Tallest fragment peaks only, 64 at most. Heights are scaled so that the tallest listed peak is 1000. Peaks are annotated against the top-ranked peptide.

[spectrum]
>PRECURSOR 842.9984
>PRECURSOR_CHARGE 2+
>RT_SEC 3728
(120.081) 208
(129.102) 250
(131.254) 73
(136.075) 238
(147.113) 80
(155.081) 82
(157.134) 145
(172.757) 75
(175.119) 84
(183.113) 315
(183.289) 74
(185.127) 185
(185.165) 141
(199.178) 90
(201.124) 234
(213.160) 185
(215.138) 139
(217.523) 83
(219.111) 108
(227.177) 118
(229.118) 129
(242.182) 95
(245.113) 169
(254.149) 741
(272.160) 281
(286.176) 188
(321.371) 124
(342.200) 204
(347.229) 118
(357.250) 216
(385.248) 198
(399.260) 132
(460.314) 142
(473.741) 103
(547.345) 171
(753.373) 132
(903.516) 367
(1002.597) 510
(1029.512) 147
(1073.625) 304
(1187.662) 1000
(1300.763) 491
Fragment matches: {"y1-18": 129.10, "y1": 147.11, "int(AL-28)": 157.13, "b2-18": 183.11, "int(AL)": 185.13, "b2": 201.12, "int(LT)": 215.14, "int(LL)": 227.18, "int(VE)": 229.12, "b3-18": 254.15, "b3": 272.16, "int(TAL)": 286.18, "y3": 347.23, "a4": 357.25, "b4": 385.25, "int(TALL)": 399.26, "y4": 460.31, "y5": 547.35, "y8": 903.52, "y9": 1002.60, "y10": 1073.63, "y11": 1187.66, "y12": 1300.76}
Putative peptide: VTALLNAVENLSLTVK
Confidence: 99%
Error: +3.1 ppm; Share of listed intensity explained: 73%; Protein match: CRISPR-associated regulatory protein, DevR family (cst2, B0MFZ8); Location: 188-203; Protein's organism: Anaerostipes caccae; Precursor neutral mass: 1683.982 Da; Stretches of unproven order: V1-T2, E9-L11, T14-V15

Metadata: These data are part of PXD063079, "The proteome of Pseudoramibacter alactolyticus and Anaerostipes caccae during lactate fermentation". The study's record names Anaerostipes caccae and Pseudoramibacter alactolyticus. Sample details: material: cells; time: mid-exponential phase. The enzyme used for digestion was trypsin. Acquired on Q Exactive with HCD.